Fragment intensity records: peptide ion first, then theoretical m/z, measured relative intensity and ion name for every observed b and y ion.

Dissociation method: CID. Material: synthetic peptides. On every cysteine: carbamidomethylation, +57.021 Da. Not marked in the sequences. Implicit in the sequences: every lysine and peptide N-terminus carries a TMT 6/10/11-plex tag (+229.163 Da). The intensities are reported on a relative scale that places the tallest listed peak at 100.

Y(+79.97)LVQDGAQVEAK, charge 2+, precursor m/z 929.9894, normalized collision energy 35
376.276(48) = y1
447.313(83) = y2
473.200(68) = b1
576.355(66) = y3
586.284(65) = b2
587.817(13) = y9++
675.424(52) = y4
685.352(100) = b3
803.482(34) = y5
813.411(96) = b4
874.520(19) = y6
928.438(1) = b5
931.541(57) = y7
985.459(19) = b6
1046.568(63) = y8
1056.496(38) = b7
1174.627(52) = y9
1184.555(43) = b8
1273.695(31) = y10
1283.623(44) = b9
1386.779(30) = y11
1412.666(46) = b10
1483.703(29) = b11

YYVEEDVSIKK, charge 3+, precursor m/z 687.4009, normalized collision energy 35
367.270(3) = y2++
376.276(8) = y1
393.234(8) = b1
423.812(4) = y3++
467.328(13) = y4++
516.863(100) = y5++
556.297(8) = b2
574.376(11) = y6++
638.897(10) = y7++
655.365(10) = b3
703.419(7) = y8++
733.534(7) = y2
752.953(8) = y9++
784.408(8) = b4
834.485(15) = y10++
846.618(2) = y3
913.450(5) = b5
933.650(5) = y4
1028.477(46) = b6
1032.718(1) = y5
1127.546(4) = b7
1214.578(2) = b8

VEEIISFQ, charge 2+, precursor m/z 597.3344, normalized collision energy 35
294.145(24) = y2
329.239(2) = b1
381.177(43) = y3
458.281(2) = b2
494.261(16) = y4
587.324(15) = b3
607.345(2) = y5
700.408(23) = b4
736.388(2) = y6
813.492(100) = b5
900.524(42) = b6
1047.592(74) = b7

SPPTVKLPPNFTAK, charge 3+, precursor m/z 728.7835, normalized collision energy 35
317.202(21) = b1
376.276(21) = y1
414.255(3) = b2
447.313(6) = y2
453.766(6) = y6++
502.292(53) = y7++
534.845(44) = b6++
548.361(15) = y3
558.834(6) = y8++
591.387(100) = b7++
612.355(3) = b4
639.913(12) = b8++
688.439(6) = b9++
695.429(24) = y4
711.424(24) = b5
737.463(9) = y9++
745.461(6) = b10++
786.997(6) = y10++
809.472(9) = y5
818.995(9) = b11++
837.521(9) = y11++
869.519(6) = b12++
886.048(9) = y12++
905.037(9) = b13++
906.525(18) = y6
934.574(65) = y13++
1003.577(79) = y7
1068.682(6) = b6
1116.661(3) = y8
1181.766(15) = b7

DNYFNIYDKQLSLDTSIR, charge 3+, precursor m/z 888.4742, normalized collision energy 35
345.197(5) = b1
375.235(2) = y3
459.240(5) = b2
476.283(48) = y4
516.788(2) = y9++
591.310(3) = y5
622.303(6) = b3
695.417(87) = y10++
704.394(3) = y6
752.930(6) = y11++
769.372(5) = b4
791.426(8) = y7
816.427(12) = b9++
880.456(9) = b10++
883.415(4) = b5
904.510(6) = y8
936.998(14) = b11++
948.025(4) = y14++
980.514(8) = b12++
996.499(8) = b6
1021.560(6) = y15++
1032.568(4) = y9
1037.057(4) = b13++
1094.570(100) = b14++
1103.091(6) = y16++
1145.094(12) = b15++
1159.562(9) = b7
1188.610(6) = b16++
1245.152(17) = b17++
1274.589(33) = b8
1389.826(3) = y10

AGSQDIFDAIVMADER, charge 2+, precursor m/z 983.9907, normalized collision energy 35
301.207(3) = b1
304.162(25) = y2
358.229(4) = b2
419.188(3) = y3
445.261(4) = b3
490.226(4) = y4
573.319(8) = b4
621.266(9) = y5
640.321(1) = y11++
688.346(77) = b5
720.334(15) = y6
801.430(20) = b6
805.380(1) = y14++
833.419(9) = y7
904.456(100) = y8
948.499(14) = b7
1019.483(11) = y9
1063.526(92) = b8
1134.563(22) = b9
1166.551(19) = y10
1247.647(27) = b10
1279.635(55) = y11
1346.715(19) = b11
1394.662(12) = y12
1477.756(11) = b12
1522.721(4) = y13
1548.793(6) = b13
1609.753(5) = y14
1663.820(60) = b14
1666.774(13) = y15
1792.862(12) = b15

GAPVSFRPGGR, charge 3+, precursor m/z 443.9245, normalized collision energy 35
175.119(6) = y1
193.611(6) = y4++
232.140(1) = y2
271.662(2) = y5++
287.192(10) = b1
289.162(5) = y3
345.196(8) = y6++
358.229(68) = b2
386.215(100) = y4
388.712(6) = y7++
455.282(4) = b3
472.779(28) = b7++
486.772(12) = y9++
521.306(1) = b8++
522.291(6) = y10++
542.316(3) = y5
549.817(2) = b9++
554.350(41) = b4
578.327(39) = b10++
641.382(23) = b5
776.416(1) = y7
788.450(6) = b6